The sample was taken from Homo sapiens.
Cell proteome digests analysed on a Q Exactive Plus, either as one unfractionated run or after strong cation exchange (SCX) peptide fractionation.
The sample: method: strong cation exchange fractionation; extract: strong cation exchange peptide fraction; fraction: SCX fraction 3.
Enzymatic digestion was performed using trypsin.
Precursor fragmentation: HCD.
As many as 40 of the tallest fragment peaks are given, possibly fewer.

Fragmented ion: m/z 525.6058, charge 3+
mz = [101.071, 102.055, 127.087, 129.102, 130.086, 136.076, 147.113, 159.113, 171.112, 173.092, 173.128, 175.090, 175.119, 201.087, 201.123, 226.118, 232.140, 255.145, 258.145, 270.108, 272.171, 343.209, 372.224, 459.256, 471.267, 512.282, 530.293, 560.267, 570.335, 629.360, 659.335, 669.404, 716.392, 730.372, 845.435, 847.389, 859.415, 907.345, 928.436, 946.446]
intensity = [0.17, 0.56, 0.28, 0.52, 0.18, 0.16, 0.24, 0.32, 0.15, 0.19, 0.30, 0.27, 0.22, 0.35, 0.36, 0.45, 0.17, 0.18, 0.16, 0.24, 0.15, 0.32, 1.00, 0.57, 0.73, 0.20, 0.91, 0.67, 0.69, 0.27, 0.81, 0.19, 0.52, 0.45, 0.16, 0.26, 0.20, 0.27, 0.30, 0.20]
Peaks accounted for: y1 +K at 147.113 | y3 +PQ at 372.224 | y4 +S at 459.256 | y5 +A at 530.293 | y6 +V at 629.360 | y7 +S at 716.392 | y8 +E at 845.435 | b6 at 560.267 | b7 +V at 659.335 | b8 +A at 730.372 | b9 +E at 859.415 | b10 +S at 946.446 | y1-18 at 129.102 | y1-17 at 130.086 | y2-17 at 258.145 | y5-18 at 512.282 | b2-18 at 226.118 | b10-18 at 928.436 | internal-AV at 171.112 | internal-TA at 173.092 | internal-AE at 201.087 | imm Q at 101.071 | imm E at 102.055
Proposed sequence: KN[Deamidated]GSTAVAESVASPQK (0.99)
Molecular formula: C65H111N19O26
Calculated monoisotopic mass: 1573.7948 Da
Matched intensity: 64%
Observed mass: 1573.796 Da
Apparently also in the isolation window: TSC[Carbamidomethyl]KDDEAVVQAPR, charge 3, m/z 525.92; its peaks: y1 at 175.119 | y2 at 272.171 | y3 at 343.209 | y4 at 471.267 | y5 at 570.335 | y6 at 669.404 | b8 at 907.345